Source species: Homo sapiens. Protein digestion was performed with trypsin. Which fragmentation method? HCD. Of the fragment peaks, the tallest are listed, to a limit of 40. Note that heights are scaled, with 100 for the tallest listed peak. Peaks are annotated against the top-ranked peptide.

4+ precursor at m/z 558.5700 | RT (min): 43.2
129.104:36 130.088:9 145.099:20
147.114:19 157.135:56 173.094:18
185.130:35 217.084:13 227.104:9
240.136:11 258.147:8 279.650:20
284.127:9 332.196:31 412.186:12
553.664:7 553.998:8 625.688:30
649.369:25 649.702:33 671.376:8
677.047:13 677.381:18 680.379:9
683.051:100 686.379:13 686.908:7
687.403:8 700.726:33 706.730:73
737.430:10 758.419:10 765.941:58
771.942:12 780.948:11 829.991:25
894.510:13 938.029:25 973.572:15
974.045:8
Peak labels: 147.11 [y1]; 332.20 [y3]; 279.65 [y5++]; 671.38 [y6]; 686.91 [y12++]; 765.94 [y14++]; 829.99 [y15++]; 553.66 [y15+++]; 894.51 [y16++]; 938.03 [y17++]; 625.69 [y17+++]; 649.37 [y18+++]; 683.05 [y19+++]; 706.73 [y20+++]; 185.13 [b2]; 737.43 [b14++]; 780.95 [b15++]; 129.10 [y1-H2O]; 130.09 [y1-NH3]; 258.15 [y2-NH3]; 771.94 [b15-H2O++]; 157.14 [a2]; 145.10 [internal AT-CO]; 173.09 [internal AT]; 217.08 [internal SE]; 227.10 [internal PE]; 284.13 [internal PEG]; 412.19 [internal PEGQ]; 554.00 [y15+++ iso1]; 649.70 [y18+++ iso1]; 687.40 [y12++ iso1]
Best hit: LATASEKGTVIRVFSIPEGQK
Conf.: almost certain, 99%
Intensity explained: 85%
Bond coverage: 13 of 20
Protein: WD repeat domain phosphoinositide-interacting protein 2 (WIPI2, Q9Y4P8)
Protein positions: 217-237
Species: Homo sapiens
Precursor neutral mass: 2230.251 Da